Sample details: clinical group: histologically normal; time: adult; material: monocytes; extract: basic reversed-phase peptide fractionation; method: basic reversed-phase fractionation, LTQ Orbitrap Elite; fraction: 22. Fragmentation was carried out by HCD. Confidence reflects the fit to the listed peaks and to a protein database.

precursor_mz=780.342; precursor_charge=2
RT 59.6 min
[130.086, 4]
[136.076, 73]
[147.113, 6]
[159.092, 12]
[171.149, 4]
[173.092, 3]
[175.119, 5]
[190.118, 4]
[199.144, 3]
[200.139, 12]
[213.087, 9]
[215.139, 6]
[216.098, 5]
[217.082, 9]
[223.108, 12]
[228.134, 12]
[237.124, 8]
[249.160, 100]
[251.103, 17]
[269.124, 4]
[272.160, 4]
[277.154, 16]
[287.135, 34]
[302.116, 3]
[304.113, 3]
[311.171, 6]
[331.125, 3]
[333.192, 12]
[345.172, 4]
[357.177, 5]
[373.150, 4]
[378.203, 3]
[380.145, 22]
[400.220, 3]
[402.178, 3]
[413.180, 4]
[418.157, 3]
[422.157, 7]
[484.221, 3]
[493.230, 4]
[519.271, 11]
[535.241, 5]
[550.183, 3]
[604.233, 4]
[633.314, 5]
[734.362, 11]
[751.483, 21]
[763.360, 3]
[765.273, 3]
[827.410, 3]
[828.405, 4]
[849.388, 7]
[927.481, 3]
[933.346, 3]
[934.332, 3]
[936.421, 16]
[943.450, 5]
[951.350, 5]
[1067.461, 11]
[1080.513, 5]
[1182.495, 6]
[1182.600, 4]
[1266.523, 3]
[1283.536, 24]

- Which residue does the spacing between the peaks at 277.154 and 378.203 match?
  They sit 101.049 apart, and that matches threonine (T) (residue mass 101.048).

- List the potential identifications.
  1) YITDMSDTNWWK (90%)

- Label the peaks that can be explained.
  y1-NH3 = 130.086, imm. Y = 136.076, y1 = 147.113, imm. W = 159.092, IT internal = 215.139, TN internal = 216.098, TD internal = 217.082, a2 = 249.160, b2 = 277.154, SDT internal = 304.113, DTN internal = 331.125, y2 = 333.192, b3 = 378.203, TNW internal = 402.178, SDTN internal = 418.157, b4 = 493.230, y3 = 519.271, y4 = 633.314, y5 = 734.362, y6 = 849.388, y7 = 936.421, y8 = 1067.461, y9 = 1182.495, y10 = 1283.536

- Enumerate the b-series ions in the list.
  b2, b3 and b4.

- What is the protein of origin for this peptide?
  Osteoclast-stimulating factor 1 (OSTF1, Q92882), residues 40 to 51.

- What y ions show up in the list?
  y1, y2, y3, y4, y5, y6, y7, y8, y9 and y10.